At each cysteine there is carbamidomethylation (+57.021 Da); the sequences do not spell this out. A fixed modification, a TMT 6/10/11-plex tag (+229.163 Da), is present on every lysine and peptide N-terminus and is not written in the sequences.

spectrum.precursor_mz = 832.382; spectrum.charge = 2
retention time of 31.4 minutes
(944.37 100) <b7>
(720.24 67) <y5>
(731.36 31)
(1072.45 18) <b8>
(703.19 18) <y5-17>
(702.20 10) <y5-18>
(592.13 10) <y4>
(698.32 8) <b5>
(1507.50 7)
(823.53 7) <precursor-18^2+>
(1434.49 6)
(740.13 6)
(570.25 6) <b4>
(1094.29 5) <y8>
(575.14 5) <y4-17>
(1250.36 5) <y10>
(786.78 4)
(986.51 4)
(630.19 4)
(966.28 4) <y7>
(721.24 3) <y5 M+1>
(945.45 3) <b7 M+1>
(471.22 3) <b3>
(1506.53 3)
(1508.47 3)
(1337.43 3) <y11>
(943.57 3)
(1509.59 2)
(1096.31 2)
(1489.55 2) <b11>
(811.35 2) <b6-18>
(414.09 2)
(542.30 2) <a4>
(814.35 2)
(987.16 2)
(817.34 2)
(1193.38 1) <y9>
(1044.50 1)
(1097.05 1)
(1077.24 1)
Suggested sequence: PSGVQMDQPCCR
P(correct): 99%
Modifications: only the fixed ones
Calculated mass: 1662.7479 Da
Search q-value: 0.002
From protein: Endophilin-A1 (SH3GL2, Q99962)
Residues: 285-296
Taxon: Homo sapiens
Precursor neutral mass: 1662.749 Da
Residues the ladder does not order: M6-D7, P9-C11

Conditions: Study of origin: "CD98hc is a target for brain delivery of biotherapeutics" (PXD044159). Sample species: Homo sapiens. Enzyme used for proteolysis: trypsin. Instrument: Orbitrap Fusion (fragmentation by CID). Low-resolution MS/MS; allow 0.5 m/z on fragment masses.